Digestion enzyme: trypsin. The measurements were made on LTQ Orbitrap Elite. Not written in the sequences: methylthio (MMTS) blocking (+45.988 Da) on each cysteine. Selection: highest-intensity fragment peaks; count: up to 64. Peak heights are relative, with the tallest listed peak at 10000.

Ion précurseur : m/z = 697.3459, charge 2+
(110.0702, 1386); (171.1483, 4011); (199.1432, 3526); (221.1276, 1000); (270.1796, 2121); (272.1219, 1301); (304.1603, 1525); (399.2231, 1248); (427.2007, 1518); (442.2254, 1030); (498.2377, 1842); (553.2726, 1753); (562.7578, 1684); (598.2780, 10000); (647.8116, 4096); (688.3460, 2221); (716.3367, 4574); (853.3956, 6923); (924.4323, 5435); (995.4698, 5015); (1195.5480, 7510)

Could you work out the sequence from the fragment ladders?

The 2+ precursor at m/z 697.3459 corresponds to a neutral mass of 1392.677 Da.

y ladder as read from the C-terminus, with water plus a proton (19.018) as the base:
y? 553.2726: +534.2548 = an unresolved gap
y? 716.3367: +163.0641 = Y
y? 853.3956: +137.0589 = H
y? 924.4323: +71.0367 = A
y? 995.4698: +71.0375 = A
y? 1195.5480: +200.0782 = a gap consistent with A + E
Gap between the last y ion and the whole peptide (MH+): 198.14 = possibly V + V

Stepping through the b ions from the N-terminus, beginning from a proton (1.007):
b2 199.1432: +198.1359 = possibly V + V
b3 270.1796: +71.0364 = A
b4 399.2231: +129.0435 = E

Together the steps give <198.1359>AEAAHY<534.2548>, with each open stretch written as its mass.

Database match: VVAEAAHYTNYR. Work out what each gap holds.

The gap of 198.1359 is VV, calculated 198.137.
The gap of 534.2548 is TNYR, calculated 534.255.
Whole peptide: calculated 1392.679 Da, measured 1392.677.

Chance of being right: 0.99
Marked peaks:
553.2726 → y4
716.3367 → y5
853.3956 → y6
427.2007 → y6++
924.4323 → y7
995.4698 → y8
498.2377 → y8++
562.7578 → y9++
1195.5480 → y10
598.2780 → y10++
647.8116 → y11++
199.1432 → b2
270.1796 → b3
399.2231 → b4
171.1483 → a2
688.3460 → p-H2O++
272.1219 → internal AEA
110.0702 → immonium H